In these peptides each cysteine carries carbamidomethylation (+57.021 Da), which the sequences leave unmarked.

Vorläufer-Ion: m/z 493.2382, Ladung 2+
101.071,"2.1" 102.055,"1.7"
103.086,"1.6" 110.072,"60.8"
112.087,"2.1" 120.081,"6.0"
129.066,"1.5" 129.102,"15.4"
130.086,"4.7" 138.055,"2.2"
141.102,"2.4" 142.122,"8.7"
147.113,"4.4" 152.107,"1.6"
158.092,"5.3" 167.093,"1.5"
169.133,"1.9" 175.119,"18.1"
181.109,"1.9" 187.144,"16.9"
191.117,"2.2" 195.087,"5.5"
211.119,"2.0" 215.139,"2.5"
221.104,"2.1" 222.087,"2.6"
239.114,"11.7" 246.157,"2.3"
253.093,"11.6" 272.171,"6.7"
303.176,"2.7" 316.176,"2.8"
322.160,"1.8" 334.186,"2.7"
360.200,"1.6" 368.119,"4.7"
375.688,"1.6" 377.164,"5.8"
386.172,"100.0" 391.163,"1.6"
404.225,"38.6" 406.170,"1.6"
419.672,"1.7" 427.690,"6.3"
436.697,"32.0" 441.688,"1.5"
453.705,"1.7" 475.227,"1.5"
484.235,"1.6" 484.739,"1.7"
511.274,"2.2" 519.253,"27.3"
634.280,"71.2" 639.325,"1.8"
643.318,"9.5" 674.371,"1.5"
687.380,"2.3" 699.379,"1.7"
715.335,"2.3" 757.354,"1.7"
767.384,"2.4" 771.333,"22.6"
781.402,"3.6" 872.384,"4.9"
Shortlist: {"LTHDDTGAR": "99%"}
Mods: none | Theoretical neutral mass: 984.4625 Da | Precursor mass error: -0.6 ppm | Matched intensity: 80% | Cleavages seen: 8 of 8 | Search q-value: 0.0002 | Protein match: Presequence protease, mitochondrial (PITRM1, Q5JRX3) | Position in protein: 67-75 | Precursor neutral mass: 984.462 Da
Annotated peaks: int(GA-CO) at 101.07, imm. H at 110.07, imm. R-NH3 at 112.09, int(GA) at 129.07, y1-NH3 at 158.09, y1 at 175.12, a2 at 187.14, int(TH-CO) at 211.12, b2 at 215.14, int(TH-H2O) at 221.10, int(TH) at 239.11, y2 at 246.16, int(HD) at 253.09, y3 at 303.18, b3-H2O at 334.19, int(HDD) at 368.12, y7-H2O 2+ at 377.16, y7 2+ at 386.17, y4 at 404.23, y8-H2O 2+ at 427.69, y8 2+ at 436.70, precursor-H2O 2+ at 484.24, precursor-H2O 2+ M+1 at 484.74, y5 at 519.25, y6 at 634.28, y7 at 771.33, y8 at 872.38

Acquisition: This sample is of Homo sapiens origin. Conditions of this sample: run type: fraction series; material: kidney cortex biopsy, pooled; fraction: gel slice 07. For digestion, trypsin was used. The instrument used was Q Exactive HF.